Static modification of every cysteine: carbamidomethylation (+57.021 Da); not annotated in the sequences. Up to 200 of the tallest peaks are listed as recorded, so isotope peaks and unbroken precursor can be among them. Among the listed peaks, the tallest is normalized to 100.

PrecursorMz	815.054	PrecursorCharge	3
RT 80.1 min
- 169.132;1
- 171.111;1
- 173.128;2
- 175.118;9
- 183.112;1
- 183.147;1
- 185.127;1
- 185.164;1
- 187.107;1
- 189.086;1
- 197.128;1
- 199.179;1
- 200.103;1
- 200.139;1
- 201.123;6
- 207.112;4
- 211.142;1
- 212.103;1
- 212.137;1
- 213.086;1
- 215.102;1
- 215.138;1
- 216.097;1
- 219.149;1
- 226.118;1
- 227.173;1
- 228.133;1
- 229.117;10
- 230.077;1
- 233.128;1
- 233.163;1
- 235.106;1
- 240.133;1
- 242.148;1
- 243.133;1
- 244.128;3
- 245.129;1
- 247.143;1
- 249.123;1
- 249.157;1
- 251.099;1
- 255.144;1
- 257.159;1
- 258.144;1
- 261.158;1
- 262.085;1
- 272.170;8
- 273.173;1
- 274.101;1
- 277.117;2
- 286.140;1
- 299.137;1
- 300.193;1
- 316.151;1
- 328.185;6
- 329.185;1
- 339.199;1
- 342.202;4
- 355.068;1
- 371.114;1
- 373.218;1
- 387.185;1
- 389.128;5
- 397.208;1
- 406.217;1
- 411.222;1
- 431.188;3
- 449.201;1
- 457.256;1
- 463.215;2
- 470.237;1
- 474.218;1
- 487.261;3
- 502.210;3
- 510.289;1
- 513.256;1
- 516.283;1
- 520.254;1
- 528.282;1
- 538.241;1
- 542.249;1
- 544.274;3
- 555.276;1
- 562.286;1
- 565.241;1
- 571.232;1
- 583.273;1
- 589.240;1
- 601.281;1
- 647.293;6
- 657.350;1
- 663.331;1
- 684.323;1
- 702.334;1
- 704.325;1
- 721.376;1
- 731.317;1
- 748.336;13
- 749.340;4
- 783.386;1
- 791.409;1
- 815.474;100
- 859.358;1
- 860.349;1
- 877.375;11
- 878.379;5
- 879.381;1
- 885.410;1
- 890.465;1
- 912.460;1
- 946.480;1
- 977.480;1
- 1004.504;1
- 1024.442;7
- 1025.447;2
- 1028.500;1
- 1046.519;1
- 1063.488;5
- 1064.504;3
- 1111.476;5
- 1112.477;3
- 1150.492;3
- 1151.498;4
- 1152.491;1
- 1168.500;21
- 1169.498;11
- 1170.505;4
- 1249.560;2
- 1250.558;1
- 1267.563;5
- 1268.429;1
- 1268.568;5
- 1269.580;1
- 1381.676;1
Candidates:
  IDVFSIDTGDIVGSFETCNTPR: 99%
Calculated monoisotopic mass: 2442.1373 Da
Bonds covered: 15 of 21
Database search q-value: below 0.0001
From protein: Iron starvation induced protein (ISIP1, B7GA90)
Position in protein: 106-127
Organism: Phaeodactylum tricornutum
Neutral mass: 2442.140 Da
Order not fixed by the main ion series: I1-D2, F4-S5, I6-D10
Fragment assignments: 175.118 = y1 +R, 272.170 = y2 +P, 373.218 = y3 +T, 487.261 = y4 +N, 647.293 = y5 +C, 748.336 = y6 +T, 877.375 = y7 +E, 1024.442 = y8 +F, 1111.476 = y9 +S, 1168.500 = y10 +G, 1267.563 = y11 +V, 229.117 = b2 +ID, 328.185 = b3 +V, 562.286 = b5 +FS, 1063.488 = b10, 255.144 = y2-NH3, 470.237 = y4-NH3, 731.317 = y6-NH3, 860.349 = y7-NH3, 1150.492 = y10-H2O, 1249.560 = y11-H2O, 544.274 = b5-H2O, 657.350 = b6-H2O, 201.123 = a2, 300.193 = a3, 187.107 = DV-CO internal, 207.112 = FS-CO internal, 215.102 = DV internal, 216.097 = NT internal, 219.149 = VF-CO internal, 226.118 = VGS-H2O internal, 235.106 = FS internal, 244.128 = VGS internal, 247.143 = VF internal, 249.123 = FE-CO internal, 262.085 = TC internal, 274.101 = DTG internal, 277.117 = FE internal, 286.140 = GDI internal, 316.151 = SID internal, 387.185 = IDTG internal, 389.128 = DTGD internal, 449.201 = DVFS internal, 463.215 = FSID internal, 245.129 = VGS internal isotope, 273.173 = y2 isotope, 749.340 = y6 isotope, 878.379 = y7 isotope, 879.381 = y7 2nd isotope, 1025.447 = y8 isotope, 1112.477 = y9 isotope, 1169.498 = y10 isotope, 1170.505 = y10 2nd isotope, 1250.558 = y11-H2O isotope, 1268.568 = y11 isotope, 1269.580 = y11 2nd isotope

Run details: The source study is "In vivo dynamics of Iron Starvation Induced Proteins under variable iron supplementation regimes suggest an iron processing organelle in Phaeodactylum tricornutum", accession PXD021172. Sample source (organism): Phaeodactylum tricornutum. Conditions of this sample: material: cells. Proteins were cut into peptides with trypsin. Acquisition instrument: Q Exactive Plus.